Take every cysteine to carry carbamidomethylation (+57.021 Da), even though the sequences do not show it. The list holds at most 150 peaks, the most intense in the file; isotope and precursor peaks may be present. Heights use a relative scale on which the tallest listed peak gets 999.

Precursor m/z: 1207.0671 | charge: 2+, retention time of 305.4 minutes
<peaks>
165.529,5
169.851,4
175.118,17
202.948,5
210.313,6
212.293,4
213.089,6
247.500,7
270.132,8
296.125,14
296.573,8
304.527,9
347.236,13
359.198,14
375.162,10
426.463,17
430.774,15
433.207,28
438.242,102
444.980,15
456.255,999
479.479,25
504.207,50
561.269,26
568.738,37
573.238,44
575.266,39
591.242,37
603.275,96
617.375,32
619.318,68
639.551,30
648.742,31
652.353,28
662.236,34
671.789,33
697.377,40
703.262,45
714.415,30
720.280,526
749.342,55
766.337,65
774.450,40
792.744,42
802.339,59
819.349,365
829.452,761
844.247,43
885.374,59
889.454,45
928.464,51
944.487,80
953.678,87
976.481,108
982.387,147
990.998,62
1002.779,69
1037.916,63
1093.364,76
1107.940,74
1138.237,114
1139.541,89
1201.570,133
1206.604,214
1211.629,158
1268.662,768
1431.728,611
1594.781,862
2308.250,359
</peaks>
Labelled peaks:
m/z 175.118: y1
m/z 359.198: y3
m/z 456.255: y4
m/z 619.318: y5
m/z 829.452: y7
m/z 944.487: y8
m/z 1211.629: y11
m/z 1268.662: y12
m/z 1431.728: y13
m/z 1594.781: y14
m/z 591.242: b5
m/z 720.280: b6
m/z 819.349: b7
m/z 438.242: y4-H2O
m/z 296.125: b3-H2O
m/z 703.262: b6-NH3
m/z 375.162: internal PYN
m/z 504.207: internal PYNE
m/z 603.275: internal PYNEV
m/z 766.337: internal PYNEVY
Rank 1: (+42.01)-SSPYNEVYYGGPIDPLYPPSR, probability 0.99
Chemical formula: C112H157N25O35
Monoisotopic mass: 2412.1274 Da
Precursor error: -3.2 ppm
Share of listed intensity explained: 69%
Backbone bonds with an ion: 12 of 20
Protein: HMA domain-containing protein (LOC112277556, A9S8U9)
Location: 2-22
Organism: Physcomitrium patens

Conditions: Taxonomy: Physcomitrium patens. Protease used: trypsin. Mass spectrometer used: LTQ Orbitrap Velos.